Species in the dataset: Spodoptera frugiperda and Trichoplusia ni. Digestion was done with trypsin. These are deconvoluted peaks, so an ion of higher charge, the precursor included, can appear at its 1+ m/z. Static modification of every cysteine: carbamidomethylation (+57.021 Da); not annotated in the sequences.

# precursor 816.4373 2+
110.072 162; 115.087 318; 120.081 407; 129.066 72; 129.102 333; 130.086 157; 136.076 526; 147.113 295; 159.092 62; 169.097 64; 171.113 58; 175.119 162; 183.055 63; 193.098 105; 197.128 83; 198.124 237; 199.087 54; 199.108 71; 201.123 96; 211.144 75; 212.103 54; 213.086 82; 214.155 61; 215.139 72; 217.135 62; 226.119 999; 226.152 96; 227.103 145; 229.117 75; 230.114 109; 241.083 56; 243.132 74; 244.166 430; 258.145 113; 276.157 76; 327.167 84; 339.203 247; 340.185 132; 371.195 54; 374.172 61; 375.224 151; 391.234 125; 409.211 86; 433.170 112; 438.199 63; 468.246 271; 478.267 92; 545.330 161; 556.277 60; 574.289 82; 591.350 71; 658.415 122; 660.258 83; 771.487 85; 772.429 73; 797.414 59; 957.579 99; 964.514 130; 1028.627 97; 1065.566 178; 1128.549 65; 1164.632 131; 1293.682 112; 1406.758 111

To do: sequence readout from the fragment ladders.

The uncharged mass of the precursor at m/z 816.4373 (2+) is 1630.860 Da.

y series, C-terminal residue first, counted from water plus a proton (19.018):
y1 147.113: +128.095 = K
y2 244.166: +97.053 = P
y3 391.234: +147.068 = F
y4 478.267: +87.033 = S
y5 591.350: +113.083 = L/I
y(n) 964.514: +373.164 = an unresolved gap
y(n) 1065.566: +101.052 = T
y(n) 1164.632: +99.066 = V
y(n) 1293.682: +129.050 = E
y(n) 1406.758: +113.076 = L/I
Step from the last y ion to MH+: 225.11 = possibly P + Q (order not shown)

b ions, from the N-terminus, starting at a proton (1.007):
b2 226.119: +225.112 = possibly P + Q (order not shown)
b3 339.203: +113.084 = L/I
b4 468.246: +129.043 = E

Together the steps give (225.112 Da)LEVT(373.164 Da)LSFPK, with each open stretch written as its mass. I and L are not distinguished.

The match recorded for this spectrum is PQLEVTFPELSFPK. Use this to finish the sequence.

Gap 225.112 -> PQ (225.111)
Gap 373.164 -> FPE (373.164)
Whole peptide: calculated 1630.861 Da, measured 1630.860.

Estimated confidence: confident
Peak identities:
m/z 147.113: y1
m/z 244.166: y2
m/z 391.234: y3
m/z 478.267: y4
m/z 591.350: y5
m/z 964.514: y8
m/z 1065.566: y9
m/z 1164.632: y10
m/z 1293.682: y11
m/z 1406.758: y12
m/z 226.119: b2
m/z 339.203: b3
m/z 468.246: b4
m/z 129.102: y1-H2O
m/z 130.086: y1-NH3
m/z 797.414: b7-H2O
m/z 198.124: a2
m/z 199.108: internal-PE-CO
m/z 201.123: internal-VT
m/z 215.139: internal-LE-CO
m/z 227.103: internal-PE
m/z 229.117: internal-EV
m/z 243.132: internal-LE
m/z 340.185: internal-PEL
m/z 371.195: internal-QLE
m/z 374.172: internal-FPE
m/z 574.289: internal-PELSF
m/z 120.081: Imm-F